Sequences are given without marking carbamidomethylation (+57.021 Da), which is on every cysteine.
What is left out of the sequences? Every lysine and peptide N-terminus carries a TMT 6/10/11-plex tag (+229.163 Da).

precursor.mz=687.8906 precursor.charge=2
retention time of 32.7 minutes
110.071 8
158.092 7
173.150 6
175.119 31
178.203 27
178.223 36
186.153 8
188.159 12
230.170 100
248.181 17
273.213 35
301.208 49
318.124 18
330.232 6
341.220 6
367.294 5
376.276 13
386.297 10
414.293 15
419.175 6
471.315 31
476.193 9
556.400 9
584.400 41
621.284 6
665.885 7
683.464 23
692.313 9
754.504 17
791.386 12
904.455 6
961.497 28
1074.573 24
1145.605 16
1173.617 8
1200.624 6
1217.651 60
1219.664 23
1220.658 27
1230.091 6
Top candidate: AIGIVAQGTCR [0.99]
Modifications: only the fixed ones | Calculated mass: 1373.7652 Da | Share of listed intensity explained: 63% | Backbone bonds with an ion: 7 of 10 | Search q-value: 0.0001 | Protein's organism: Mus musculus | Neutral mass: 1373.767 Da | Stretches of unproven order: Q7-C10
Annotated peaks:
ion	m/z
whole tag	230.170
b1	301.208
b4	584.400
a1	273.213
b3	471.315
y1	175.119
y9	961.497
y10	1074.573
b5	683.464
y2-NH3	318.124
b6	754.504
b2	414.293
y7	791.386
a2	386.297
a4	556.400
y4-NH3	476.193
y6	692.313
y1-NH3	158.092
y3-NH3	419.175
y5	621.284
int. GIVA	341.220
y8	904.455

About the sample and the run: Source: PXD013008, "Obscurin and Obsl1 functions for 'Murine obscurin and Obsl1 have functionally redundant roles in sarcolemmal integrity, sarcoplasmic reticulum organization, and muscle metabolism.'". The sample material stems from Mus musculus. Recorded for this sample: run type: fraction series; material: soleus muscle. The digesting enzyme was trypsin. Acquired on LTQ Orbitrap Elite with HCD.